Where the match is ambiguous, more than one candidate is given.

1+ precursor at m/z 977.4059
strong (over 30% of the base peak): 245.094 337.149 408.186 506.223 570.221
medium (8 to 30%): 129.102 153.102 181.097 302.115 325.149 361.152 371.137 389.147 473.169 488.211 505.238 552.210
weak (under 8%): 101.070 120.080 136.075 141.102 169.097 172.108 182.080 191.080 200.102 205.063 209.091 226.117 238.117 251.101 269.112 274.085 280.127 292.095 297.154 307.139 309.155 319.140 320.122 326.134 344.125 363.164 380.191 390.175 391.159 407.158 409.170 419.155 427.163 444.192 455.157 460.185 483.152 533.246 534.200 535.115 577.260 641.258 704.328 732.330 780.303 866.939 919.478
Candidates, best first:
1) [-17.0265]-QPQAPM[+15.9949]GSY - very high, 99%
Elemental formula: C42H60N10O15S
Monoisotopic mass: 976.3960 Da
Mass error: +2.7 ppm
Matched intensity: 82%
Source protein: Nuclear receptor coactivator 5 (NCOA5, Q9HCD5)
Measured neutral mass: 976.399 Da
Labelled peaks:
182.08 → y1
269.11 → y2
326.13 → y3
473.17 → y4
570.22 → y5
641.26 → y6
209.09 → b2
337.15 → b3
408.19 → b4
505.24 → b5
251.10 → y2-18
409.17 → y4-64
455.16 → y4-18
506.22 → y5-64
552.21 → y5-18
577.26 → y6-64
390.18 → b4-18
391.16 → b4-17
488.21 → b5-17
732.33 → b8-64
181.10 → a2
309.16 → a3
380.19 → a4
141.10 → internal AP-28
169.10 → internal AP
172.11 → internal QA-28
200.10 → internal QA
205.06 → internal M[+15.9949]G
226.12 → internal PQ
245.09 → internal PM[+15.9949]
274.09 → internal M[+15.9949]GS-18
292.10 → internal M[+15.9949]GS
297.15 → internal PQA
302.12 → internal PM[+15.9949]G
389.15 → internal PM[+15.9949]GS
444.19 → internal QAPM[+15.9949]
101.07 → imm. Q
136.08 → imm. Y

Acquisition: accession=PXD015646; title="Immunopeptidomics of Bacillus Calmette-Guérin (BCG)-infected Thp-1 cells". Experimental condition: organism: Homo sapiens infected with Mycobacterium bovis BCG; strain: THP-1; material: macrophage-like cells (PMA-differentiated); treatment: infection with BCG-GFP; extract: HLA class I-bound peptides (W6/32 immunoprecipitation); fraction: pooled even HPLC fractions. These peptides were analyzed without prior protease digestion. Instrument | Orbitrap Fusion Lumos.